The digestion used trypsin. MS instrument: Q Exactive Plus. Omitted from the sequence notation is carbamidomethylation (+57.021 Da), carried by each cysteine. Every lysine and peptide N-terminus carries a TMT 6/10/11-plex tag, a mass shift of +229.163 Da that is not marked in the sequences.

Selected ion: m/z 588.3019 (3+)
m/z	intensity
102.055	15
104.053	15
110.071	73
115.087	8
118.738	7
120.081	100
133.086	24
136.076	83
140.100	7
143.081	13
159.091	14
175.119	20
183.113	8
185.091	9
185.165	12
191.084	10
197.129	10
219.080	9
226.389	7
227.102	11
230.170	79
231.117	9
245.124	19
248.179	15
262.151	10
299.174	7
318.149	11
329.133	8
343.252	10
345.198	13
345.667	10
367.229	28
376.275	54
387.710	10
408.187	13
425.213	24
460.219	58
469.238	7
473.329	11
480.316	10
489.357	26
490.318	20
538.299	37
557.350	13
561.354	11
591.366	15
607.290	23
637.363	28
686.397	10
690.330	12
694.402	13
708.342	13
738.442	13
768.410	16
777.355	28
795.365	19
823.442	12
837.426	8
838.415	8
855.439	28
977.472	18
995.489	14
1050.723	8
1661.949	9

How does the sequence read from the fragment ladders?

The precursor's neutral mass is 1761.884 Da, given m/z 588.3019 and charge 3+.

y series | from C-terminus | start H2O + H+ (19.018):
y1 175.119: +156.101 = R
y2 262.151: +87.032 = S
y3 425.213: +163.062 = Y
y4 538.299: +113.086 = L/I
y5 637.363: +99.064 = V
y6 768.410: +131.047 = M
y7 855.439: +87.029 = S
Interval from the last y ion to the full peptide (MH+): 907.45 = a gap, not read here

b-ion series, N-terminus onward, starting at 1.007 (a proton):
b1 345.198: +344.191 = D with the terminal +229.16
b2 460.219: +115.021 = D
b3 607.290: +147.071 = F
b4 708.342: +101.052 = T
b5 795.365: +87.023 = S
b7 995.489: +200.124 = a gap, perhaps L/I + S, or T + V

The complement of y 855.439 lies 113.09 from b 795.365: L/I

Match: DDFTSLSMVLYSR, calculated mass 1761.881 Da. Telling L from I takes more than these masses.

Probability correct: 0.99
Peak assignments: 104.053 = imm M | 120.081 = imm F | 136.076 = imm Y | 175.119 = y1 | 191.084 = internal-SM-28 | 219.080 = internal-SM | 230.170 = tag ion | 231.117 = internal-MV | 245.124 = y2-17 | 262.151 = y2 | 318.149 = internal-SMV | 345.198 = b1 | 408.187 = y3-17 | 425.213 = y3 | 460.219 = b2 | 538.299 = y4 | 607.290 = b3 | 637.363 = y5 | 690.330 = b4-18 | 708.342 = b4 | 768.410 = y6 | 777.355 = b5-18 | 795.365 = b5 | 837.426 = y7-18 | 838.415 = y7-17 | 855.439 = y7 | 977.472 = b7-18 | 995.489 = b7